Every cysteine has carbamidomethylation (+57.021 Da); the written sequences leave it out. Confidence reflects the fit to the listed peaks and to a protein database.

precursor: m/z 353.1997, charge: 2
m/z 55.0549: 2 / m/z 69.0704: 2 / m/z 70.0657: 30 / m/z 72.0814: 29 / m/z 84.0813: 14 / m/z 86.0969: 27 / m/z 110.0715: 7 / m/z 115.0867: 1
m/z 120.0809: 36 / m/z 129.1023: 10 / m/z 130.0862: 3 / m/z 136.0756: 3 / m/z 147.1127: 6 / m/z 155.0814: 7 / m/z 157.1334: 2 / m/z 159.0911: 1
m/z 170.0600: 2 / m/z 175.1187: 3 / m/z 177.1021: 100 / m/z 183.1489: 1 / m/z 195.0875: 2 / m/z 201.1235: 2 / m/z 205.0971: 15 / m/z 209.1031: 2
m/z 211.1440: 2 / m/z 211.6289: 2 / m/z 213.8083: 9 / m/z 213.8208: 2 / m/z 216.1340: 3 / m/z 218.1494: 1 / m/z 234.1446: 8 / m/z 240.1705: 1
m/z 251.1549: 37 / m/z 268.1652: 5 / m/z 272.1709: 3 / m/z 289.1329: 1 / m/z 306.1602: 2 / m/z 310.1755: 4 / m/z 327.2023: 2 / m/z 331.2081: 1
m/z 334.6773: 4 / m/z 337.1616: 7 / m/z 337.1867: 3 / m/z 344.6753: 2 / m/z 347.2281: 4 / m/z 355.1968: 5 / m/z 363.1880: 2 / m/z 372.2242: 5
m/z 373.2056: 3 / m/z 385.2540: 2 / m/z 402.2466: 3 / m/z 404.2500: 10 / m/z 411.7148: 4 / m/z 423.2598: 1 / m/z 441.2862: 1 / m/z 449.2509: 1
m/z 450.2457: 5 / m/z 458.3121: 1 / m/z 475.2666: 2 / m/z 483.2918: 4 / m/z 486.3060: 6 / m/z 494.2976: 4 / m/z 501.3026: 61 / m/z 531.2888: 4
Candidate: GFPGLSK
Estimated confidence: 98%
Molecular formula: C33H52N8O9 | Calculated mass: 704.3857 Da | Cleavages seen: 5 of 6 | Source protein: Uncharacterized protein (CNAG_06169, J9VYB5) | Residues: 426-432 | Protein's organism: Cryptococcus neoformans | Order not shown by the fragments: G1-F2
Labelled peaks: 70.07 immonium P; 84.08 immonium K-NH3; 86.10 immonium L/I; 120.08 immonium F; 129.10 y1-H2O; 130.09 y1-NH3; 147.11 y1; 155.08 PG internal; 177.10 a2; 201.12 LS internal; 205.10 b2; 216.13 y2-H2O; 234.14 y2; 251.15 y5^2+; 268.17 PGL internal; 347.23 y3; 355.20 PGLS internal; 404.25 y4; 483.29 y5-H2O; 501.30 y5

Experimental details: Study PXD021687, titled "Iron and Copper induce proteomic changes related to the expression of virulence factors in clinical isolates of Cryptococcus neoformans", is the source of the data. This one is from Cryptococcus neoformans VNI. The sample: strain: clinical isolate 2807 (VNI); material: cytoplasmic protein extract of yeast cells; medium: minimal medium. The proteins underwent trypsin digestion. Mass spectrometer: Q Exactive HF.